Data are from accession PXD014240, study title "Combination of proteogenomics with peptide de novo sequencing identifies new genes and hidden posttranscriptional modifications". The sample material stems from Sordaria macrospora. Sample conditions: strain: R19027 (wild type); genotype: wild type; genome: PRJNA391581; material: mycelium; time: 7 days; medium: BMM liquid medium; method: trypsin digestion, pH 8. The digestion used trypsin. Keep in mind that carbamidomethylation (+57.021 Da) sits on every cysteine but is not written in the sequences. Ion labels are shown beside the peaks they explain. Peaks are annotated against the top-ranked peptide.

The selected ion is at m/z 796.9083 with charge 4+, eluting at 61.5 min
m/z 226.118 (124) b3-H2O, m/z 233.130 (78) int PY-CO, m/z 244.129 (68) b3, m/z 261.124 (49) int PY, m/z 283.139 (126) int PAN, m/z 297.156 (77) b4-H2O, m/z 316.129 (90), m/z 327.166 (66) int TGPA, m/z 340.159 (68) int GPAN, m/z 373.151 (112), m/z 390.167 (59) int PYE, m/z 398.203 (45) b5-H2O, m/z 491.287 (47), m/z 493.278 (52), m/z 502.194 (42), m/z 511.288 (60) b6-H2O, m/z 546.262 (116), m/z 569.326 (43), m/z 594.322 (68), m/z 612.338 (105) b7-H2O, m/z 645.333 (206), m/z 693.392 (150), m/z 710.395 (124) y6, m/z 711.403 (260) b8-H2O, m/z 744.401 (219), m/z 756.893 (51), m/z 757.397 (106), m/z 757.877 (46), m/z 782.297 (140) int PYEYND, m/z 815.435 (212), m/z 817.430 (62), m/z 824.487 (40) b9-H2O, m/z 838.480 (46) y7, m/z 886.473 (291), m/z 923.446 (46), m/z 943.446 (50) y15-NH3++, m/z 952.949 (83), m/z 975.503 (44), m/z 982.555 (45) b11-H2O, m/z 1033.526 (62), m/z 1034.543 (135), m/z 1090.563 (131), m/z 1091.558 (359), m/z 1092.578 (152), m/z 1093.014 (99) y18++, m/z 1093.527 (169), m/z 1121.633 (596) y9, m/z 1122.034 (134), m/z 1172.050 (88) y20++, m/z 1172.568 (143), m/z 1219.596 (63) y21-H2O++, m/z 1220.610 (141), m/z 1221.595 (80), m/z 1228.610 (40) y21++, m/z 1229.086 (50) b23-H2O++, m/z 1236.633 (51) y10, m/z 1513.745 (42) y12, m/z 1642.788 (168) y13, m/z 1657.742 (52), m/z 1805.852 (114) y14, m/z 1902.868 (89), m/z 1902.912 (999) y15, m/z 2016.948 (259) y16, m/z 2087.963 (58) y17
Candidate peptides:
#1 AATATLTVLTGPANPYEYNDPWKHNNVVK: 99%
PTMs: none | Elemental formula: C144H218N38O44 | Theoretical neutral mass: 3183.5989 Da | Share of listed intensity explained: 53% | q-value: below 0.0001 | Residues the ladder does not order: A1-T3, A4-V8, T10-G11, Y18-N19, P21-W22, H24-K29
Another precursor seems to contribute: GEWEGFAAVVNQER, 2+, precursor 796.38. Ions: b3 (373.151), b4 (502.194), y4 (546.262), y6 (744.401), y7 (815.435), y8 (886.473), y10 (1090.563)